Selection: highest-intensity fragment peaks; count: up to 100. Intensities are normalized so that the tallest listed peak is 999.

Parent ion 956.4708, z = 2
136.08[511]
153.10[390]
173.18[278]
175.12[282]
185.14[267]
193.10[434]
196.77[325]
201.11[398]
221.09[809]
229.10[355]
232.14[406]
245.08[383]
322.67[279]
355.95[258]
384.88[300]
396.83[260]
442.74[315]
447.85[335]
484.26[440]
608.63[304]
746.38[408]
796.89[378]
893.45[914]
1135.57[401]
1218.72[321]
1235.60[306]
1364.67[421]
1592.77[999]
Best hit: GYVPMTQEIFNSIAEGR
Match confidence: confident
Modified residues: none; Calculated monoisotopic mass: 1910.9196 Da; Mass error: +3.9 ppm; Matched intensity: 59%; Backbone bonds with an ion: 8 of 16; Organism: Dicentrarchus labrax; Measured neutral mass: 1910.927 Da
Peak labels: y1 (175.12) | y2 (232.14) | y7 (746.38) | y8 (893.45) | y10 (1135.57) | y12 (1364.67) | y14 (1592.77) | y14(2+) (796.89) | b2 (221.09) | a2 (193.10) | internal-PM-CO (201.11) | internal-PM (229.10) | Y immonium (136.08)

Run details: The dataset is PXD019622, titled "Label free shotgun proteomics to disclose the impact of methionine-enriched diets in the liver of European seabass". In terms of species, the sample is from Dicentrarchus labrax. Conditions of this sample: material: liver; time: 85 days of feeding. The enzyme used for digestion was trypsin. Instrument for these spectra: Q Exactive.